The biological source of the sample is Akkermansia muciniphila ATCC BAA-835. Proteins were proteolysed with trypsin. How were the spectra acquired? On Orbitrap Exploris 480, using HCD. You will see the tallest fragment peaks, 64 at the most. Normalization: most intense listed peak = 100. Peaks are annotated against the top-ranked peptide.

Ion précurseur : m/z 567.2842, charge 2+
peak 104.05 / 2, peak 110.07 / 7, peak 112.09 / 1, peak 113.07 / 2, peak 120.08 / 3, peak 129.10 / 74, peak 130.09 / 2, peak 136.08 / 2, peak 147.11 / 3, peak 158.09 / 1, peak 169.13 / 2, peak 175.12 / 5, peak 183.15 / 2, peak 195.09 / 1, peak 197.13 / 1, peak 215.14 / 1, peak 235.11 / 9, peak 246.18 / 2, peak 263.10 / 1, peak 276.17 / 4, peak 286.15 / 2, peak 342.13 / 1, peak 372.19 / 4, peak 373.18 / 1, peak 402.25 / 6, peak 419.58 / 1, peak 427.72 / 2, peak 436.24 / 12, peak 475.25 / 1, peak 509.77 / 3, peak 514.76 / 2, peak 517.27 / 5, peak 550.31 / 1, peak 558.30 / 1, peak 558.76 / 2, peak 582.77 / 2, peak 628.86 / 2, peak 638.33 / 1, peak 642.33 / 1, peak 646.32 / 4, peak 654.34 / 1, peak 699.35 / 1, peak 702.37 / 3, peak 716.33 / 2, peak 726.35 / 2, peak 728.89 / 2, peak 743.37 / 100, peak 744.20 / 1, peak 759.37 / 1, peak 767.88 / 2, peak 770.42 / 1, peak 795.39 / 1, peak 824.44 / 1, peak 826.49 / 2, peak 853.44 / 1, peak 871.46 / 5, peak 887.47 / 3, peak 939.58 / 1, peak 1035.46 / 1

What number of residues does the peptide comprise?
The peptide is 9 residues long.

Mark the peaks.
- imm. R-17, 112.09
- imm. F, 120.08
- y1-17, 158.09
- y1, 175.12
- a2, 235.11
- b2, 263.10
- int(FK), 276.17
- y2-17, 286.15
- int(PED), 342.13
- y6^2+, 372.19
- b3-18, 373.18
- y3, 402.25
- y7-17^2+, 427.72
- y7^2+, 436.24
- y8^2+, 509.77
- y4, 517.27
- parent-17^2+, 558.76
- y5, 646.32
- y6-17, 726.35
- y6, 743.37
- y7, 871.46

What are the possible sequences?
DFKPEDVQR
Reliability: almost certain, 99%

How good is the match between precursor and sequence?
+2.3 ppm, based on a calculated m/z of 567.2829.

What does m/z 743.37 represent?
The peak at m/z 743.37 belongs to y6, i.e. the last 6 residues (PEDVQR), charge 1+.